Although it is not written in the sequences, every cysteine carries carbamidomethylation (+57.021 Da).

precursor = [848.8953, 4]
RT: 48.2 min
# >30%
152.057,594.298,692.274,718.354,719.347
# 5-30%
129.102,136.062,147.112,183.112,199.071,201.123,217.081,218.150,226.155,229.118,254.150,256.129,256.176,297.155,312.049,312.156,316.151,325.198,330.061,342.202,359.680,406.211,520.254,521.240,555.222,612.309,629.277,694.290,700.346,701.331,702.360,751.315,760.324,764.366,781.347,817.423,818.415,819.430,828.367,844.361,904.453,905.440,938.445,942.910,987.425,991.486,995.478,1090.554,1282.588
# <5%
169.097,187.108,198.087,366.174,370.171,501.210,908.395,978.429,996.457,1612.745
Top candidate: RVS[Phospho]GPDPKPGSNCSPAQSALSEVSSVPTNGMAK, highly likely
Calculated monoisotopic mass: 3391.5538 Da; Mass error: -0.5 ppm; Share of listed intensity explained: 66%; Bonds covered: 15 of 32; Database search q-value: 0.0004; Taxon: Mus musculus; Neutral mass: 3391.552 Da; Stretches of unproven order: R1-V2, S3-D6, P7-S14, P15-A16, S18-A19, L20-E22, P27-T28, G30-M31
Assigned peaks: 147.112 is y1; 218.150 is y2; 406.211 is y4; 520.254 is y5; 718.354 is y7; 359.680 is y7++; 817.423 is y8; 904.453 is y9; 991.486 is y10; 1090.554 is y11; 256.176 is b2; 692.274 is b6; 760.324 is b14++; 844.361 is b16++; 908.395 is b17++; 987.425 is b19++; 996.457 is b29+++; 129.102 is y1-H2O; 201.123 is y2-NH3; 700.346 is y7-H2O; 701.331 is y7-NH3; 325.198 is b3-H3PO4; 594.298 is b6-H3PO4; 751.315 is b14-H2O++; 942.910 is b18-H2O++; 938.445 is b19-H3PO4++; 978.429 is b19-H2O++; 169.097 is int PA; 187.108 is int VS; 199.071 is int SE-H2O; 217.081 is int SE; 226.155 is int PK; 229.118 is int EV; 256.129 is int SPA; 297.155 is int PAQ; 316.151 is int SEV; 370.171 is int PTNG; 501.210 is int PTNGM

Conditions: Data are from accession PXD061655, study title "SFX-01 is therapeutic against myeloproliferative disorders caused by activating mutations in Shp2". The biological material was derived from Mus musculus. The sample: material: CD11b+ myeloid bone marrow cells; genotype: Ptpn11 D61G heterozygous; time: 2 h; medium: serum-free medium; extract: TiO2-enriched phosphopeptides. The proteins had been digested by trypsin. The mass spectrometer was Q Exactive.